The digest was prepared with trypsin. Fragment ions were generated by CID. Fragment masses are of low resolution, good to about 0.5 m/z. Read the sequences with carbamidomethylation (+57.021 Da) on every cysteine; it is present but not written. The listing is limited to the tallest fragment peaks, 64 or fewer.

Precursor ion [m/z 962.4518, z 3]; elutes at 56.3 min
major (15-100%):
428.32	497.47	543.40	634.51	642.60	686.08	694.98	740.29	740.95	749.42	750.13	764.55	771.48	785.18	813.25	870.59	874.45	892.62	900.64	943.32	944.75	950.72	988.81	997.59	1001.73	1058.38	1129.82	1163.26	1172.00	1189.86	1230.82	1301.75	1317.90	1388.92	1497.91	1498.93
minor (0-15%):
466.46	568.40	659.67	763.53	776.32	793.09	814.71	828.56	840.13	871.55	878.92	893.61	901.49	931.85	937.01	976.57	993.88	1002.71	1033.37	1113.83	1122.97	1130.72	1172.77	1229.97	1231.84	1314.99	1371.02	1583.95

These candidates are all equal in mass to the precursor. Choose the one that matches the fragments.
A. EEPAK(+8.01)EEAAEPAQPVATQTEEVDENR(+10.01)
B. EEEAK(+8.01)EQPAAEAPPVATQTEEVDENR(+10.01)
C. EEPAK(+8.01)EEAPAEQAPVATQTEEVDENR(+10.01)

Selected: C, EEPAK(+8.01)EEAPAEQAPVATQTEEVDENR(+10.01).

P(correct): 99%
Ions assigned:
y13 2+: 749.42
y13: 1497.91
y10: 1230.82
y18 2+: 997.59
b13: 1388.92
b18 2+: 943.32
b13 2+: 694.98
y11: 1301.75
b8: 892.62
y6: 771.48
y9: 1129.82
y13 13C: 1498.93
y8: 1001.73
y18-H2O 2+: 988.81
b13-H2O 2+: 686.08
y4: 543.40
b20 2+: 1058.38
b12: 1317.90
y5: 642.60
y14 2+: 785.18
y7: 900.64
b11: 1189.86
b22-H2O 2+: 1163.26
y3: 428.32
b16 2+: 828.56
y10 13C: 1231.84
y8 13C: 1002.71
b12 2+: 659.67
b21-H2O 2+: 1113.83
b23 2+: 1229.97
y9 13C: 1130.72
b21 2+: 1122.97
b15 2+: 793.09
b8 13C: 893.61
y7 13C: 901.49
y19 2+: 1033.37
b19 2+: 993.88